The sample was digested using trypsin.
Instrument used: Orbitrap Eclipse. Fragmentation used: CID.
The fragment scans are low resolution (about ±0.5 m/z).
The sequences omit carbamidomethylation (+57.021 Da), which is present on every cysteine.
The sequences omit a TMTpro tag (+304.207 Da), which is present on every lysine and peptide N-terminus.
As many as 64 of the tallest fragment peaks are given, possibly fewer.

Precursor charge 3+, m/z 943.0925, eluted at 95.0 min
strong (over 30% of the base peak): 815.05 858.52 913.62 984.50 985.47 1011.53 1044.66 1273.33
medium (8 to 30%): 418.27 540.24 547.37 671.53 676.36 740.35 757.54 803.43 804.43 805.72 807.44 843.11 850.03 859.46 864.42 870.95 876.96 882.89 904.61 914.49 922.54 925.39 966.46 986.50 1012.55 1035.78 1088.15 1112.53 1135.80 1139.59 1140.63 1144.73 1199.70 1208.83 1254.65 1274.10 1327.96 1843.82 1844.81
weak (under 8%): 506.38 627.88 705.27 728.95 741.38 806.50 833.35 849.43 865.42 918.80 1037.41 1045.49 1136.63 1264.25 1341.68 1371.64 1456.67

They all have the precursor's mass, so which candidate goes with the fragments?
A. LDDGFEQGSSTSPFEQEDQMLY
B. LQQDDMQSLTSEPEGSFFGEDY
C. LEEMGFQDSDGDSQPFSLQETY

(C)
How many b and y ions does each candidate match? 2 for A, 4 for B and 17 for C.

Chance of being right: 99%
Matched peaks: 540.24 y4, 740.35 y6 +SL, 984.50 y8 +PF, 1112.53 y9 +Q, 1371.64 y12 +GDS, 418.27 b1 +L, 547.37 b2 +E, 676.36 b3 +E, 807.44 b4 +M, 864.42 b5 +G, 1011.53 b6 +F, 506.38 b6++, 1139.59 b7 +Q, 1254.65 b8 +D, 627.88 b8++, 1341.68 b9 +S, 671.53 b9++, 1456.67 b10 +D, 728.95 b10++, 757.54 b11++ +G, 815.05 b12++ +D, 858.52 b13++ +S, 1843.82 b14 +Q, 922.54 b14++, 1044.66 b16++ +PF, 1088.15 b17++ +S, 1144.73 b18++ +L, 1208.83 b19++ +Q, 1273.33 b20++ +E, 966.46 y8-H2O, 849.43 b13-H2O++, 913.62 b14-H2O++, 1135.80 b18-H2O++, 1264.25 b20-H2O++, 1199.70 y10 or b19-H2O++, 741.38 y6 isotope, 865.42 b5 isotope, 985.47 y8 isotope, 1012.55 b6 isotope, 1140.63 b7 isotope, 1844.81 b14 isotope